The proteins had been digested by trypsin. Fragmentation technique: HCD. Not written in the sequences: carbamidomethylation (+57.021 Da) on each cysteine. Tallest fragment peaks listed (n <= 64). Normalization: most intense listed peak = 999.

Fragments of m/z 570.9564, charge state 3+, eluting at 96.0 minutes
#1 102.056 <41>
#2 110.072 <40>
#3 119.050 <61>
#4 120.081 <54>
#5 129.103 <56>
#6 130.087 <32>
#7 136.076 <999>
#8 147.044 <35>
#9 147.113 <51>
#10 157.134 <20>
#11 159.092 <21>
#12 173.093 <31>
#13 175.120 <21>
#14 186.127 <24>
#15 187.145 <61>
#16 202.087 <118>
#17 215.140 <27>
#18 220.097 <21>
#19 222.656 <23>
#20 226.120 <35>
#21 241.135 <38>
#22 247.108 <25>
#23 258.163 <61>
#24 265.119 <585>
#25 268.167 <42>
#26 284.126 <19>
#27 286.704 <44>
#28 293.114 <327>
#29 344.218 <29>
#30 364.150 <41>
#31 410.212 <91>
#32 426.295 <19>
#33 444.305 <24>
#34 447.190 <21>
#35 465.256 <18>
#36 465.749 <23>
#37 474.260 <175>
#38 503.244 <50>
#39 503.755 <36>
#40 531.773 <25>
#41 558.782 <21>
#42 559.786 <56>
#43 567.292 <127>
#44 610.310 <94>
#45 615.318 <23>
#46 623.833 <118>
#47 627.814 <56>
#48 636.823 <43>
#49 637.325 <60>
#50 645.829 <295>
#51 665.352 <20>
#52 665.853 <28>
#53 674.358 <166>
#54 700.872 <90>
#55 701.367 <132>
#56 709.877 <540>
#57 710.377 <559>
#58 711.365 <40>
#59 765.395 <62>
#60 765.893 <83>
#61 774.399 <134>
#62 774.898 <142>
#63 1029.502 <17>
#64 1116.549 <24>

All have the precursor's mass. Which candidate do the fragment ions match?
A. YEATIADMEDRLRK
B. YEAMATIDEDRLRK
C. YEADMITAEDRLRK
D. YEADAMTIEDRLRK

Answer: A, YEATIADMEDRLRK. Matches among the b and y ions: 12 for A, 8 for B, 8 for C and 8 for D.

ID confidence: 0.99
Assigned peaks: 147.113 (y(1)), 286.704 (y(4)^2), 344.218 (y(5)^2), 474.260 (y(7)^2), 531.773 (y(8)^2), 567.292 (y(9)^2), 623.833 (y(10)^2), 674.358 (y(11)^2), 709.877 (y(12)^2), 774.399 (y(13)^2), 293.114 (b(2)), 364.150 (b(3)), 129.103 (y(1)-H2O), 130.087 (y(1)-NH3), 465.256 (y(7)-H2O^2), 465.749 (y(7)-NH3^2), 1116.549 (y(9)-NH3), 558.782 (y(9)-NH3^2), 615.318 (y(10)-NH3^2), 665.352 (y(11)-H2O^2), 700.872 (y(12)-H2O^2), 701.367 (y(12)-NH3^2), 765.395 (y(13)-H2O^2), 447.190 (b(4)-H2O), 265.119 (a(2)), 173.093 (internal AT), 187.145 (internal TI-CO), 215.140 (internal TI), 426.295 (internal RLR), 102.056 (imm(E)), 136.076 (imm(Y)), 665.853 (y(11)-H2O^2 isotope), 710.377 (y(12)^2 isotope), 765.893 (y(13)-H2O^2 isotope), 774.898 (y(13)^2 isotope)